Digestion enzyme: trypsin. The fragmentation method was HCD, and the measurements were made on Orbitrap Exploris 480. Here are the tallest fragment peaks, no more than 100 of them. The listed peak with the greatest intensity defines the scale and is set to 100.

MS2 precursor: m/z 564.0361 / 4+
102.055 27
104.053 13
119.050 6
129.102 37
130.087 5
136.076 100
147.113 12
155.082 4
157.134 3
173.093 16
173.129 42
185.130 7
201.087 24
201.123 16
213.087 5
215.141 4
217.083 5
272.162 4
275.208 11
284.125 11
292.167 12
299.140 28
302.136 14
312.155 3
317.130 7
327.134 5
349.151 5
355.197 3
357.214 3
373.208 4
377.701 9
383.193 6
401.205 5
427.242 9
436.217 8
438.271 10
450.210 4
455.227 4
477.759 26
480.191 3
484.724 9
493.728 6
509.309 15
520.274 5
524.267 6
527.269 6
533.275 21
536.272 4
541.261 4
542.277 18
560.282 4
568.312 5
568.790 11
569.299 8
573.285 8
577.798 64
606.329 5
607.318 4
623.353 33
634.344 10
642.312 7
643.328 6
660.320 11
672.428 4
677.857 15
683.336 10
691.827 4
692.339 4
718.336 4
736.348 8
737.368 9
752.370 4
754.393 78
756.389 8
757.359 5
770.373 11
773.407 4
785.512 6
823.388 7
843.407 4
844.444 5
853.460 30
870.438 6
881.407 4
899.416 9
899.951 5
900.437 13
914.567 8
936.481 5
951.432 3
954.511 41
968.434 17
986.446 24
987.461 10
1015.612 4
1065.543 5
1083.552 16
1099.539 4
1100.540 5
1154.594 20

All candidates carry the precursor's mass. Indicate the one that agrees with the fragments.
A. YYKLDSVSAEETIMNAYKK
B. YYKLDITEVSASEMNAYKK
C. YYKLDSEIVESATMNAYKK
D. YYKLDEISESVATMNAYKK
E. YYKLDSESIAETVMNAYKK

E
Tally of matched b and y ions: 15 for A, 14 for B, 18 for C, 14 for D and 29 for E.

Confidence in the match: firm
Peak labels:
136.076  imm. Y
754.393  y6
577.798  y10^2+
173.129  internal-SI-CO
954.511  y8
129.102  y1-H2O
623.353  y5
853.460  y7
299.140  a2
102.055  imm. E
477.759  y8^2+
201.087  internal-AE
986.446  b8
533.275  y9-H2O^2+
1154.594  y10
542.277  y9^2+
968.434  b8-H2O
201.123  internal-SI
173.093  internal-AE-CO
1083.552  y9
677.857  y12^2+
509.309  y4
302.136  internal-AET
104.053  imm. M
147.113  y1
292.167  internal-YK
284.125  internal-AET-H2O
275.208  y2
770.373  b6
568.790  y10-H2O^2+
634.344  y11^2+
438.271  y3
683.336  b5
899.416  b7
484.724  b8-H2O^2+
737.368  y6-NH3
377.701  y6^2+
185.130  internal-IA
317.130  internal-MNA
493.728  b8^2+
524.267  y14^3+
899.951  y16^2+
217.083  internal-SE
1065.543  y9-H2O
606.329  y5-NH3
520.274  internal-YKLD
327.134  b2
401.205  internal-ESIA
130.087  y1-NH3
1100.540  b9 iso1
568.312  b4
349.151  internal-NAY
881.407  b7-H2O
752.370  b6-H2O
541.261  b9-H2O^2+
1099.539  b9
843.407  y15^2+
691.827  b12-H2O^2+
272.162  internal-SIA
455.227  b3
450.210  b7^2+
357.214  internal-KLD
157.134  internal-IA-CO
480.191  internal-MNAY